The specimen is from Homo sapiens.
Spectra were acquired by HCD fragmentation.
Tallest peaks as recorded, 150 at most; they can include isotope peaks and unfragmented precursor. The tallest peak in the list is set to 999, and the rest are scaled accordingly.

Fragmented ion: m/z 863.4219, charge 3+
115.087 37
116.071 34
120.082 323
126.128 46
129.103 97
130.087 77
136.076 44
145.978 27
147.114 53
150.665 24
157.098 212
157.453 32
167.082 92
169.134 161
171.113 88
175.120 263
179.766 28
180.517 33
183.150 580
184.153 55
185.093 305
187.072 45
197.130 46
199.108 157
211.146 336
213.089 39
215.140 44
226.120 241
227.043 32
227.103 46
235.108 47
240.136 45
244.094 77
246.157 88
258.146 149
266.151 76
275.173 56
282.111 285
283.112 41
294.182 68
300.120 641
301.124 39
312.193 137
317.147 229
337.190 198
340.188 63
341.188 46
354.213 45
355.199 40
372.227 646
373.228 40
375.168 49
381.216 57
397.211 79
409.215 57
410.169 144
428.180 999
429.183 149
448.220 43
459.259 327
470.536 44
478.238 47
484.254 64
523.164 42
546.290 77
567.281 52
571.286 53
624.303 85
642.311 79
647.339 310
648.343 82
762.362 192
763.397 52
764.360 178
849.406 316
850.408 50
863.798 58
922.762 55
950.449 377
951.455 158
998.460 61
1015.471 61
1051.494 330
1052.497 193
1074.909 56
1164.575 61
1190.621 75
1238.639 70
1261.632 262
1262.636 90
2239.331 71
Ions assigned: immonium F at 120.082, y1-H2O at 129.103, y1-NH3 at 130.087, y1 at 147.114, y2-NH3 at 258.146, y2 at 275.173, internal-PSD-H2O at 282.111, internal-PSD-H2O iso1 at 283.112, internal-PLT-H2O at 294.182, internal-PSD at 300.120, internal-PSD iso1 at 301.124, internal-PLT at 312.193, y3-H2O at 354.213, y3-NH3 at 355.199, y3 at 372.227, y3 iso1 at 373.228, a4 at 381.216, b4 at 409.215, internal-PSDQ at 428.180, internal-PSDQ iso1 at 429.183, y4 at 459.259, b5-H2O at 478.238, y5 at 546.290, internal-PSDQPV at 624.303, y6 at 647.339, y6 iso1 at 648.343, y7 at 762.362, y8 at 849.406, y8 iso1 at 850.408, y9 at 950.449, y9 iso1 at 951.455, y10 at 1051.494, y10 iso1 at 1052.497, y11 at 1164.575, y12 at 1261.632, y12 iso1 at 1262.636
Putative peptide: (pyro)-QSLPSDQPVGTFSPLTTSDTSSPQK, high, 98%
Theoretical neutral mass: 2587.2290 Da; Error: +5.8 ppm; Bond coverage: 13 of 24; Protein match: Serine/threonine-protein kinase PAK 6 (PAK6, Q9NQU5); Species: Homo sapiens; Order not fixed by the main ion series: Q1-P4, S5-S13